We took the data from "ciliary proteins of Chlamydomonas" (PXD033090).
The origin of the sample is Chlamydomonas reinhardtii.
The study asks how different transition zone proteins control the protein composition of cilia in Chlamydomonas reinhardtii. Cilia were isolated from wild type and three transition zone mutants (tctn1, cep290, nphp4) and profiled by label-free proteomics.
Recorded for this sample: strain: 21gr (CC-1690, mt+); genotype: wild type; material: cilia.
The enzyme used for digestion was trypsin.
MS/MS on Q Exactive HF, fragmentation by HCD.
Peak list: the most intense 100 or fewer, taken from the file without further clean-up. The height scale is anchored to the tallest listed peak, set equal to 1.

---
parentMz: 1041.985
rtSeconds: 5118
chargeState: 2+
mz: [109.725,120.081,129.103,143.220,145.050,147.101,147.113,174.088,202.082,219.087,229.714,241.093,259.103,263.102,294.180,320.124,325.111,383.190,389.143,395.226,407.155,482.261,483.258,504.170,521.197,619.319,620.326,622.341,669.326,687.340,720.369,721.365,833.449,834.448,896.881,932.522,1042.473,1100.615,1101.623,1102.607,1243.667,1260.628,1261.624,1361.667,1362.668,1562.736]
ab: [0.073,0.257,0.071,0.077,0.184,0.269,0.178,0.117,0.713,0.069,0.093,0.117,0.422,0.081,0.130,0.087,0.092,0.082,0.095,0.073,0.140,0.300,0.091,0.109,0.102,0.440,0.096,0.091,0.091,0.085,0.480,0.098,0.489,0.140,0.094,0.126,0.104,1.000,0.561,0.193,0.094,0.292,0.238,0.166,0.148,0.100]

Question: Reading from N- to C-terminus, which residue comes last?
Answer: The residue is lysine (K).

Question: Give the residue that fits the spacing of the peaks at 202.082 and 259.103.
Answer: The observed gap, 57.021, agrees with the residue mass of glycine (G), 57.021.

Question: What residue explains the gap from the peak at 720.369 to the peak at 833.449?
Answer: The observed gap, 113.080, agrees with the residue mass of leucine or isoleucine (L/I), 113.084.

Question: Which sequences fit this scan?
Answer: NSGFDSNTC[Carbamidomethyl]PAVLTHSTFK (firm)

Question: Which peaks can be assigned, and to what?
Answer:
y10+: 1100.615
b2+: 202.082
y10+ isotope: 1101.623
y7+: 833.449
y6+: 720.369
y5+: 619.319
b3+: 259.103
y4+: 482.261
y11+: 1260.628
imm F: 120.081
y11+ isotope: 1261.624
y1+: 147.113
y12+: 1361.667
y12+ isotope: 1362.668
internal SGFD: 407.155
y7+ isotope: 834.448
y2+: 294.180
y8+: 932.522
b3-H2O+: 241.093
a2+: 174.088
b5-NH3+: 504.170
b5+: 521.197
y14+: 1562.736
y5+ isotope: 620.326
b4-NH3+: 389.143
internal GFD: 320.124
internal FD: 263.102
y3+: 395.226
y1-H2O+: 129.103

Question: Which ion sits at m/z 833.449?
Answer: m/z 833.449 = y7+; the last 7 residues (LTHSTFK), charge 1+.